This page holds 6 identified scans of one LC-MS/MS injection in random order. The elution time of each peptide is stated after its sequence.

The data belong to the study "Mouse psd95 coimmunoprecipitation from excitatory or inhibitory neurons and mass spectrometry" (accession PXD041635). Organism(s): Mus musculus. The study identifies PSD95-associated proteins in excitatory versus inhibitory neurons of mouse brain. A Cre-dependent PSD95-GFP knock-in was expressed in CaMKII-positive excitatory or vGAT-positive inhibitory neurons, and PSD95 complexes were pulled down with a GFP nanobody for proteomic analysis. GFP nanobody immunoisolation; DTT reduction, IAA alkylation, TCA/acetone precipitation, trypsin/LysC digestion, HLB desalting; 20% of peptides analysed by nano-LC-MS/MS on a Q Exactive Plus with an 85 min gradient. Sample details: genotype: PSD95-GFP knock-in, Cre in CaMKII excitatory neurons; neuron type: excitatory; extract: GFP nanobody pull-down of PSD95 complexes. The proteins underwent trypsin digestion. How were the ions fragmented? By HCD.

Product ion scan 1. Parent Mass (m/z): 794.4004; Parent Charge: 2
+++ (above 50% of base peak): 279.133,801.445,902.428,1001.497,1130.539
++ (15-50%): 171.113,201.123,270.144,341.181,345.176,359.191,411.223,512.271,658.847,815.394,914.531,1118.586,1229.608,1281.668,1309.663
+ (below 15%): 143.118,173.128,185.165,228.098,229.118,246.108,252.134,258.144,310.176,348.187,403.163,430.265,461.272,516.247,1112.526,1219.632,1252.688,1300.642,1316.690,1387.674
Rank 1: LSSAVEVSSCITTYK (secure)
Matched peaks: 310.176 -> y2 +YK | 411.223 -> y3 +T | 512.271 -> y4 +T | 815.394 -> y7 +SCI | 902.428 -> y8 +S | 1001.497 -> y9 +V | 1130.539 -> y10 +E | 1229.608 -> y11 +V | 1300.642 -> y12 +A | 1387.674 -> y13 +S | 201.123 -> b2 +LS | 359.191 -> b4 +SA | 1112.526 -> y10-H2O | 270.144 -> b3-H2O | 341.181 -> b4-H2O | 173.128 -> a2 | 143.118 -> int. AV-CO | 171.113 -> int. AV | 228.098 -> int. SSA-H2O | 229.118 -> int. VE | 246.108 -> int. SSA | 258.144 -> int. SAV | 345.176 -> int. SSAV
Retention time: 53.5 min

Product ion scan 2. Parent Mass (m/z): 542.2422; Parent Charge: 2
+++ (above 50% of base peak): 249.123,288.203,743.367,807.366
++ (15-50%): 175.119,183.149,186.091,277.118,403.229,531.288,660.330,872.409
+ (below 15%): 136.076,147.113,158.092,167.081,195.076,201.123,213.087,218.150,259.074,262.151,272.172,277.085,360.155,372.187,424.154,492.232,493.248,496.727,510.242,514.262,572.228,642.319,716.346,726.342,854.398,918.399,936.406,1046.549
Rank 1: FEM(ox)EQN(deam)LR (secure)
Matched peaks: 175.119 -> y1 +R | 288.203 -> y2 +L | 403.229 -> y3 +N(deam) | 531.288 -> y4 +Q | 660.330 -> y5 +E | 807.366 -> y6 +M(ox) | 936.406 -> y7 +E | 277.118 -> b2 +FE | 424.154 -> b3 +M(ox) | 158.092 -> y1-NH3 | 514.262 -> y4-NH3 | 642.319 -> y5-H2O | 743.367 -> y6-CH4SO | 872.409 -> y7-CH4SO | 918.399 -> y7-H2O | 360.155 -> b3-CH4SO | 249.123 -> a2 | 510.242 -> prec-CH4SO^2 | 259.074 -> int. EM(ox)-H2O | 277.085 -> int. EM(ox)
Retention time: 19.2 min

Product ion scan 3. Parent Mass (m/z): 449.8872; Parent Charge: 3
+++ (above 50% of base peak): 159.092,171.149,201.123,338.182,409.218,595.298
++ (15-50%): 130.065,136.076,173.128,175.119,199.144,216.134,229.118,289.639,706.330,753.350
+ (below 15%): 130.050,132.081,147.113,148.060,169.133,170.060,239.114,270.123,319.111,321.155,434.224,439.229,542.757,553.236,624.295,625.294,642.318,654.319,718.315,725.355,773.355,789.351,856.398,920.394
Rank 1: TVHTQ(deam)GQWAYR (probable)
Matched peaks: 175.119 -> y1 +R | 409.218 -> y3 +AY | 595.298 -> y4 +W | 201.123 -> b2 +TV | 338.182 -> b3 +H | 439.229 -> b4 +T | 625.294 -> b6 +Q(deam)G | 753.350 -> b7 +Q | 321.155 -> y2-NH3 | 289.639 -> y4-NH3^2 | 706.330 -> y5-NH3 | 173.128 -> a2 | 725.355 -> a7 | 239.114 -> int. HT | 136.076 -> imm(Y) | 159.092 -> imm(W)
Retention time: 23.1 min

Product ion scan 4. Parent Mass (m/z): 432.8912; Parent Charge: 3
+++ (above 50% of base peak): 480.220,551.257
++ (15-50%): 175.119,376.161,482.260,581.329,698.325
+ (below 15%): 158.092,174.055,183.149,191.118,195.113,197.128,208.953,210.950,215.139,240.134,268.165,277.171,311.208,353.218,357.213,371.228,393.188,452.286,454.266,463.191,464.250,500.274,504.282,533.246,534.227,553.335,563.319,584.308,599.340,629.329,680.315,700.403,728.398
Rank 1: ELKEVFASW(diox)R (probable)
Matched peaks: 175.119 -> y1 +R | 393.188 -> y2 +W(diox) | 480.220 -> y3 +S | 551.257 -> y4 +A | 698.325 -> y5 +F | 584.308 -> y9^2 | 371.228 -> b3 +ELK | 500.274 -> b4 +E | 599.340 -> b5 +V | 158.092 -> y1-NH3 | 376.161 -> y2-NH3 | 463.191 -> y3-NH3 | 533.246 -> y4-H2O | 534.227 -> y4-NH3 | 680.315 -> y5-H2O | 353.218 -> b3-H2O | 482.260 -> b4-H2O | 581.329 -> b5-H2O | 728.398 -> b6-H2O | 215.139 -> a2 | 357.213 -> int. KEV | 504.282 -> int. KEVF
Retention time: 50.7 min

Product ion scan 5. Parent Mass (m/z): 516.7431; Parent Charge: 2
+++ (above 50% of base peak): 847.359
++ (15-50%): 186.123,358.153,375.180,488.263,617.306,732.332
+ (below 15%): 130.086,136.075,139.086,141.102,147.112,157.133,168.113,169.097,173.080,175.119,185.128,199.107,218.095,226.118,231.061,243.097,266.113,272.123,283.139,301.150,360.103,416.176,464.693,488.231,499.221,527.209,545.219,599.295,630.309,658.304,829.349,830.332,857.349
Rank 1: GKDDEIPCR (secure)
Matched peaks: 175.119 -> y1 +R | 375.180 -> y3 +PC | 488.263 -> y4 +I | 617.306 -> y5 +E | 732.332 -> y6 +D | 847.359 -> y7 +D | 488.231 -> y8^2 +K | 186.123 -> b2 +GK | 301.150 -> b3 +D | 416.176 -> b4 +D | 545.219 -> b5 +E | 658.304 -> b6 +I | 358.153 -> y3-NH3 | 599.295 -> y5-H2O | 829.349 -> y7-H2O | 830.332 -> y7-NH3 | 168.113 -> b2-H2O | 169.097 -> b2-NH3 | 283.139 -> b3-H2O | 527.209 -> b5-H2O | 630.309 -> a6 | 231.061 -> int. DD | 360.103 -> int. DDE
Retention time: 59.8 min

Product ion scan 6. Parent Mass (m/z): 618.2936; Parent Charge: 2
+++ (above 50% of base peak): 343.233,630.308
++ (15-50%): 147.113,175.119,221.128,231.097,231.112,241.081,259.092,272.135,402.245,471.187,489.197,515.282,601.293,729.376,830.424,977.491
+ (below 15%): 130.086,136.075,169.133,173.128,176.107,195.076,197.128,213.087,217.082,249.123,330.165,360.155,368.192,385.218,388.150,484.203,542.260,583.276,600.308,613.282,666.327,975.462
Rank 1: EEFTVN(deam)GDPVK (secure)
Matched peaks: 147.113 -> y1 +K | 343.233 -> y3 +PV | 515.282 -> y5 +GD | 630.308 -> y6 +N(deam) | 729.376 -> y7 +V | 830.424 -> y8 +T | 977.491 -> y9 +F | 259.092 -> b2 +EE | 130.086 -> y1-NH3 | 613.282 -> y6-NH3 | 241.081 -> b2-H2O | 388.150 -> b3-H2O | 489.197 -> b4-H2O | 231.097 -> a2 | 169.133 -> int. PV-CO | 197.128 -> int. PV | 213.087 -> int. DP | 221.128 -> int. FT-CO | 231.112 -> int. FT-H2O | 249.123 -> int. FT
Retention time: 33.8 min